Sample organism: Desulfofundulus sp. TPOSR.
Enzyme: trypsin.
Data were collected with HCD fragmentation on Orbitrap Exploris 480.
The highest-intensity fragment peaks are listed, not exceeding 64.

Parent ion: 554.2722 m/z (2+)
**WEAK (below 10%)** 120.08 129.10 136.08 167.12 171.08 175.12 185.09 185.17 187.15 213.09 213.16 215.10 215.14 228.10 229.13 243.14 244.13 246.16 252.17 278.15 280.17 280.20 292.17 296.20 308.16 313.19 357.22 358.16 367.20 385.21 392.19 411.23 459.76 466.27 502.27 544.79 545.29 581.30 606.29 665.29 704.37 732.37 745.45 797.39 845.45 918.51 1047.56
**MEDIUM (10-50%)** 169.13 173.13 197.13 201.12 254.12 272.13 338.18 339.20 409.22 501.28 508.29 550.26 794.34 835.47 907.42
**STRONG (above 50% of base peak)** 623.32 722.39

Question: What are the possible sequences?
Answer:
1. SLLEDPDYR - 99%

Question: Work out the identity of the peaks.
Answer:
175.12 y1
338.18 y2
550.26 y4
665.29 y5
794.34 y6
907.42 y7
201.12 b2
296.20 b3-H2O
173.13 a2
358.16 internal LED
136.08 Y immonium

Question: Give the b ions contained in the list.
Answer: b2.

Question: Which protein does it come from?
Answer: Wadjet protein JetD C-terminal domain-containing protein (SAMN02745219_02382, A0A1M6INT8, Desulfofundulus thermosubterraneus), residues 393 to 401.

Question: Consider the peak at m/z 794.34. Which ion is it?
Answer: Assignment for m/z 794.34: y6, i.e. the last 6 residues (EDPDYR), charge 1+.

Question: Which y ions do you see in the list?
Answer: y1, y2, y4, y5, y6 and y7.